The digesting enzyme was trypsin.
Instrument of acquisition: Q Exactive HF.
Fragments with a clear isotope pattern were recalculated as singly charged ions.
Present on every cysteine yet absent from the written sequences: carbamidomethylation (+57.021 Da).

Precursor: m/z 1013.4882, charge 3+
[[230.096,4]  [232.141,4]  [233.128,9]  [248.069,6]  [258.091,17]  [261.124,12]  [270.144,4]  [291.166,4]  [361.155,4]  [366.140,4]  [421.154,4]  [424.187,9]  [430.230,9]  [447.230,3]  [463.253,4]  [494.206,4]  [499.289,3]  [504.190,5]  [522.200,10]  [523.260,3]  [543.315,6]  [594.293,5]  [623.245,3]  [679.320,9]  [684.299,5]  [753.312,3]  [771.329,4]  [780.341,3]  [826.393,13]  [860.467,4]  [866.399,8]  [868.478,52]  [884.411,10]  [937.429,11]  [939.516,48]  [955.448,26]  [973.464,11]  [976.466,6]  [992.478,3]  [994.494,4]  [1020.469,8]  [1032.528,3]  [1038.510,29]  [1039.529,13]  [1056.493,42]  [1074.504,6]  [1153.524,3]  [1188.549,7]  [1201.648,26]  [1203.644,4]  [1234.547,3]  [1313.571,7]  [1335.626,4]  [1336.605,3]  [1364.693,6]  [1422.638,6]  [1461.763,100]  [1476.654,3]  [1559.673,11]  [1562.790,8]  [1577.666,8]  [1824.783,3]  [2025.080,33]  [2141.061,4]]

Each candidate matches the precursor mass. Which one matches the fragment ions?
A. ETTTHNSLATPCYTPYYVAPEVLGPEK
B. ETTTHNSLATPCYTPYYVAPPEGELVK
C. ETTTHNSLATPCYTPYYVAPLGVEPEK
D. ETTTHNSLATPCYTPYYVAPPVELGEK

Option A. Ion types: b and y; matched: 16 for A, 14 for B, 14 for C and 14 for D.

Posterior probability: 0.99
Peak identities: 230.096 int. PC-CO, 233.128 int. PY-CO, 258.091 int. PC, 261.124 int. PY, 270.144 int. ATP, 421.154 int. PCY, 424.187 int. PYY, 430.230 y4, 522.200 int. TPCY, 543.315 y5, 594.293 int. PYYVA, 684.299 b6, 753.312 b7-H2O, 771.329 b7, 780.341 b14-H2O 2+, 866.399 b8-H2O, 868.478 y8, 884.411 b8, 937.429 b9-H2O, 939.516 y9, 955.448 b9, 1056.493 b10, 1201.648 y11, 1313.571 b12, 1364.693 y12, 1461.763 y13, 1476.654 b13, 1559.673 b14-H2O, 1562.790 y14, 1577.666 b14